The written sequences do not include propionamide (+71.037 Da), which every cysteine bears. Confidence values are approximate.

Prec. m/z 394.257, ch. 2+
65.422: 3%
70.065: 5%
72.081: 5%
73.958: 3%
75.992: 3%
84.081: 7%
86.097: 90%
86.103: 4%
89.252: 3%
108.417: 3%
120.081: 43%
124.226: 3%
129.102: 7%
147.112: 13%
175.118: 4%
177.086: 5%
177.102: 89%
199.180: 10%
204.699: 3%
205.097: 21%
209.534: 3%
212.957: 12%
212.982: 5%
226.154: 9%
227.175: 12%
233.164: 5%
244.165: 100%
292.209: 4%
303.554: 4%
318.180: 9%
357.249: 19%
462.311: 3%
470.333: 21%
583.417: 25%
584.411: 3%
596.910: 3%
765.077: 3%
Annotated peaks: 147.11 [y1 +K], 244.17 [y2 +P], 357.25 [y3 +L], 470.33 [y4 +L], 583.42 [y5 +I], 292.21 [y5++], 205.10 [b2 +GF], 318.18 [b3 +I], 129.10 [y1-H2O], 226.15 [y2-H2O], 177.10 [a2], 199.18 [int IL-CO], 227.18 [int IL], 70.07 [immonium P], 84.08 [immonium K-NH3], 86.10 [immonium L/I], 120.08 [immonium F]
Peptide matches:
1) GFILLPK | firm
Formula: C40H66N8O8; Theoretical neutral mass: 786.5004 Da; Bonds covered: 5 of 6; Residues whose order the peaks leave open: G1-F2

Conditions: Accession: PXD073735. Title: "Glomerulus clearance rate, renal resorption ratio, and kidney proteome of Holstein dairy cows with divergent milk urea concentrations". Material from Bos taurus was analysed. The sample: strain: German Holstein; material: kidney cortex and medulla; medium: total mixed ration, 15% crude protein. Proteolysis was carried out with trypsin. What were the spectra measured on? Q Exactive HF.